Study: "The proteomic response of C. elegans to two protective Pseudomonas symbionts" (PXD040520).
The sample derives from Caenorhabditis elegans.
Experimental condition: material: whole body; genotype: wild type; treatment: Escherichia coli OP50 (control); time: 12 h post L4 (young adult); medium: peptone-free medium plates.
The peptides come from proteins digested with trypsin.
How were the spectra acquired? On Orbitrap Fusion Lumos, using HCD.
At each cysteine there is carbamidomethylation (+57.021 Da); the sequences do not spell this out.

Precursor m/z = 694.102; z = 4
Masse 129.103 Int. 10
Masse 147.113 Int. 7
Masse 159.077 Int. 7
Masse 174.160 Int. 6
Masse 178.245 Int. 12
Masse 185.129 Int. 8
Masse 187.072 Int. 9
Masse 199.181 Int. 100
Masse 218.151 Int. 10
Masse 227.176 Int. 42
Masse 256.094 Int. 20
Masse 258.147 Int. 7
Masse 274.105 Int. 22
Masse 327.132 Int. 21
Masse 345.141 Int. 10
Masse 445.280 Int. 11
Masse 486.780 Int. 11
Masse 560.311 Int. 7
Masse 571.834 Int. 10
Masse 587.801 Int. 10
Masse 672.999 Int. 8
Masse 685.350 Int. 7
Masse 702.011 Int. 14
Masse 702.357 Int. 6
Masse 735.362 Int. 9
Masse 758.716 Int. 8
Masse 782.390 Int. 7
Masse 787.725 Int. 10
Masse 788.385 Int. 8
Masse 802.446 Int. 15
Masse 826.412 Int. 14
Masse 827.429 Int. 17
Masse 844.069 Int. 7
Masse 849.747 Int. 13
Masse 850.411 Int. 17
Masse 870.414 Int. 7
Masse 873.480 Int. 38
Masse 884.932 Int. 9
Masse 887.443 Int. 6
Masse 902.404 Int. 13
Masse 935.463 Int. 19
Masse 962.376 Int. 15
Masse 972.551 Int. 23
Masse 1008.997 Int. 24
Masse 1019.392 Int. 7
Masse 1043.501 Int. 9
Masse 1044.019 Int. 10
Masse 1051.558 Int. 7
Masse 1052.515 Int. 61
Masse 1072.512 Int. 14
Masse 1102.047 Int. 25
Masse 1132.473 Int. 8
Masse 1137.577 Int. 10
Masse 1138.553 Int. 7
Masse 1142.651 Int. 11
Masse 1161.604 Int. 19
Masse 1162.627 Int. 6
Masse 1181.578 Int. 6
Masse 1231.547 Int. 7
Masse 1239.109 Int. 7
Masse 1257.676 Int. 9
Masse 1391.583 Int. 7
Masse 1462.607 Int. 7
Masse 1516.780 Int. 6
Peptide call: LLADSAVSFTDHCVDGIVANKDNIAK
Confidence: 0.99
Close rivals: -
Chemical formula: C119H193N33O41S | Bonds covered: 21 of 25 | Taxon: Caenorhabditis elegans
Annotation:
y1: 147.11
y2: 218.15
y4: 445.28
y5: 560.31
y7: 802.45
y8: 873.48
y9: 972.55
y9^2: 486.78
y11: 1142.65
y11^2: 571.83
y12: 1257.68
y14: 1516.78
y15^2: 827.43
y16^2: 884.93
y17^2: 935.46
y18^2: 1009.00
y18^3: 673.00
y19^2: 1052.52
y19^3: 702.01
y20^2: 1102.05
y21^2: 1137.58
y21^3: 758.72
y22^3: 787.73
y24^3: 849.75
y25^3: 887.44
b2: 227.18
b20^2: 1043.50
y1-H2O: 129.10
a2: 199.18
int. SA: 159.08
int. LA: 185.13
int. AD: 187.07
int. ADS-H2O: 256.09
int. SAV: 258.15
int. ADS: 274.11
int. ADSA: 345.14